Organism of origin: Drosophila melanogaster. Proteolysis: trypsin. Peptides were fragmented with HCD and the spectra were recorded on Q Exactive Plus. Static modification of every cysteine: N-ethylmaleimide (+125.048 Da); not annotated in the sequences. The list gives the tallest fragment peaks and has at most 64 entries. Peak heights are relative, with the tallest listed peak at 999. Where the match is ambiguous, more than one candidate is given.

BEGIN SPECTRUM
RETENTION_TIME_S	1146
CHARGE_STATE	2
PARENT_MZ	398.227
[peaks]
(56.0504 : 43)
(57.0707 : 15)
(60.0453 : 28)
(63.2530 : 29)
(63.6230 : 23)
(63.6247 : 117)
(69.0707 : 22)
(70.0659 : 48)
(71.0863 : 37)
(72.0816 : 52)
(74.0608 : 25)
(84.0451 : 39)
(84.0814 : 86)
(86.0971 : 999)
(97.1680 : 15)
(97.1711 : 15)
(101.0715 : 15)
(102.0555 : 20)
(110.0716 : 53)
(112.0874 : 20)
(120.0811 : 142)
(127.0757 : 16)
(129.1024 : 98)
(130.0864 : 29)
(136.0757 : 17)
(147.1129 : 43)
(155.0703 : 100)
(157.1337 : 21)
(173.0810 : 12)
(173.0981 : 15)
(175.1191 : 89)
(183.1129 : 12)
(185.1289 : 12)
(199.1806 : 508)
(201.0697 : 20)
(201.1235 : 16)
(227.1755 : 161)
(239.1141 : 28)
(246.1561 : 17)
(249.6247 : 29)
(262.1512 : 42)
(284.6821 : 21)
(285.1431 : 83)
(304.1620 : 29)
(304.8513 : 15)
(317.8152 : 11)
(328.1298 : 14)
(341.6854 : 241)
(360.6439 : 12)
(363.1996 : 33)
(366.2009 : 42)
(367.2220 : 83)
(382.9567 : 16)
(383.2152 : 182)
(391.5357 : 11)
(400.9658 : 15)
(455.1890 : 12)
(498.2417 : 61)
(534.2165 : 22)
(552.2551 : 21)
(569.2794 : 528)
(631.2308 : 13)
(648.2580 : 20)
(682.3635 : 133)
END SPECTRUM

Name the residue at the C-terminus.
It is arginine (R).

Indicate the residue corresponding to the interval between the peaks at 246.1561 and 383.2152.
Observed difference: 137.0591. Matching residue: histidine (H). Residue mass: 137.0589.

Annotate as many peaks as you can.
y1 (175.1191); y2 (246.1561); y3 (383.2152); y4 (498.2417); y4^2 (249.6247); y5 (569.2794); y5^2 (285.1431); y6 (682.3635); y6^2 (341.6854); b2 (227.1755); y5-NH3 (552.2551); a2 (199.1806); internal LA-CO (157.1337); internal LA (185.1289); imm L/I (86.0971); imm H (110.0716); imm R-NH3 (112.0874)

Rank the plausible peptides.
ILADHAR
Certainty: confident

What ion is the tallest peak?
m/z 86.0971 corresponds to imm L/I, i.e. the immonium ion of leucine or isoleucine.

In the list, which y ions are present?
y1, y2, y3, y4, y5 and y6.

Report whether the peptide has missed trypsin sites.
Missed cleavages: none.